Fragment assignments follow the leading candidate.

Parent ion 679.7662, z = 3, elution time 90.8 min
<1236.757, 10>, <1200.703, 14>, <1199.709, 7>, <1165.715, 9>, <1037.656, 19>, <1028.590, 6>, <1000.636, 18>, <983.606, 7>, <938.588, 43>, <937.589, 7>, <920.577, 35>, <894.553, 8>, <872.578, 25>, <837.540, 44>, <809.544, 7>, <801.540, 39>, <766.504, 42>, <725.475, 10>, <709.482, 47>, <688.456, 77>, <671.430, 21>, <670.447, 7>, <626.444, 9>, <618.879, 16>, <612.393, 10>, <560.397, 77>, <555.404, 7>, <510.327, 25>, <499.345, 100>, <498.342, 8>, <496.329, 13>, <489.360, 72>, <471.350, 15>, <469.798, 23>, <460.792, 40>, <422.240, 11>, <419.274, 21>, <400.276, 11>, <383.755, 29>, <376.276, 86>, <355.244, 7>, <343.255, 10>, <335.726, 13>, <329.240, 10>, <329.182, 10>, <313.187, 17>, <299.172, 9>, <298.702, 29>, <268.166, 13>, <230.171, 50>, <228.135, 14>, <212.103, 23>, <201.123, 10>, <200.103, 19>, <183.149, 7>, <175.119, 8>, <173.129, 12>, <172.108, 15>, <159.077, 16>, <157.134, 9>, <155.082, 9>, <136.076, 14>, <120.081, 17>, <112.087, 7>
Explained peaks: y1 +K[TMT6plex] (376.276), y2 +I (489.360), y3 +A (560.397), y4 +Q (688.456), y5 +I (801.540), y6 +A (872.578), y7 +Q (1000.636), b1 +[TMT6plex]-L (343.255), b2 +G (400.276), b3 +V (499.345), b5 +PI (709.482), b6 +G (766.504), b7 +A (837.540), b8 +T (938.588), b9 +V (1037.656), b10 +Q (1165.715), b11 +A (1236.757), y4-H2O (670.447), y4-NH3 (671.430), y7-NH3 (983.606), b8-H2O (920.577), a3 (471.350), a7 (809.544), internal-QA-CO (172.108), internal-TV-CO (173.129), internal-QA (200.103), internal-TV (201.123), internal-VQ (228.135), internal-PIG (268.166), internal-VQA (299.172), internal-QAI (313.187), internal-TVQ (329.182), whole tag (230.171)
Suggested sequence: [TMT6plex]-LGVPIGATVQAIQAIK[TMT6plex]
Match probability: 99%
Alternatives: none
Modifications: a TMT 6/10/11-plex tag on the N-terminus and a TMT 6/10/11-plex tag on K16; Monoisotopic mass: 2036.2763 Da; Precursor mass error: +0.2 ppm; Matched intensity: 69%; Source protein: Allophycocyanin beta chain (apcB, P06113); Precursor neutral mass: 2036.277 Da; Cleavage: one end was not made by the enzyme; Order not fixed by the main ion series: P4-I5

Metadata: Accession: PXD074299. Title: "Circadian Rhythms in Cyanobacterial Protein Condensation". This one is from Synechococcus elongatus PCC 7942 = FACHB-805. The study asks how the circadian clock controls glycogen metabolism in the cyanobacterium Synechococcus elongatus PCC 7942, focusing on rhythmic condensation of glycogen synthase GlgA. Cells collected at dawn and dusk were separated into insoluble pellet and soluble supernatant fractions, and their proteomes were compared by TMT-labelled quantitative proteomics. The enzyme used for digestion was trypsin. Instrument used: Orbitrap Fusion Lumos. Fragmentation used: HCD.